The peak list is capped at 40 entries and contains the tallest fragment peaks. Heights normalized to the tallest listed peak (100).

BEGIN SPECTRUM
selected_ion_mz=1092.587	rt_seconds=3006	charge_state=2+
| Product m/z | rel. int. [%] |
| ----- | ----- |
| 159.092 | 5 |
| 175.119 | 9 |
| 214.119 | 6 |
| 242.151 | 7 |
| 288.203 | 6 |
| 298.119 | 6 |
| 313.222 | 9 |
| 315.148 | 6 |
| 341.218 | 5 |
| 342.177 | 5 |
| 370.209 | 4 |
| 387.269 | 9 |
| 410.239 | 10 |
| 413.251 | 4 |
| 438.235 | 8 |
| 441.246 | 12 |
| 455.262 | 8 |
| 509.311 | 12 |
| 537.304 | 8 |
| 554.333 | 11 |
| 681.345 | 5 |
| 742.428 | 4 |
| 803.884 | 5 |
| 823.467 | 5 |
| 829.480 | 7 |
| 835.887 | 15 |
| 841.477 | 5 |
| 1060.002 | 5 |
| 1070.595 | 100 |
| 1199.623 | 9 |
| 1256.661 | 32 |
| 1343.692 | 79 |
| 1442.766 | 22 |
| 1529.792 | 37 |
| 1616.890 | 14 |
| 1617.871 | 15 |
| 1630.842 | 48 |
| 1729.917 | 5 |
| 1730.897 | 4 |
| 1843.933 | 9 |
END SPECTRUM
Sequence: IAGVNVTSVSGEPGSSQNIVIR (firm)
Formula: C92H158N28O33; Explained intensity: 79%; Cleavages seen: 14 of 21; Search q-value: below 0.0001; Neutral mass: 2183.159 Da
What each peak is: 175.119 y1, 214.119 int(VN), 242.151 b3, 288.203 y2, 313.222 a4, 341.218 b4, 342.177 int(AGVN), 370.209 int(GVNV), 387.269 y3, 438.235 b5-NH3, 455.262 b5, 537.304 b6-NH3, 554.333 b6, 823.467 b9-H2O, 829.480 y7, 841.477 b9, 1070.595 y10, 1199.623 y11, 1256.661 y12, 1343.692 y13, 1442.766 y14, 1529.792 y15, 1630.842 y16, 1729.917 y17, 1843.933 y18

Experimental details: Origin (species): Maribacter sp. MAR_2009_72. Recorded for this sample: strain: MAR_2009_72 (DSM 29384); material: cells; medium: HaHa_100V with 0.3 g/L casamino acids; treatment: galactose; dose: 2 g/L; time: harvest at OD600 0.25. Digestion was done with trypsin. The spectra come from Q Exactive HF, and fragmentation was by HCD.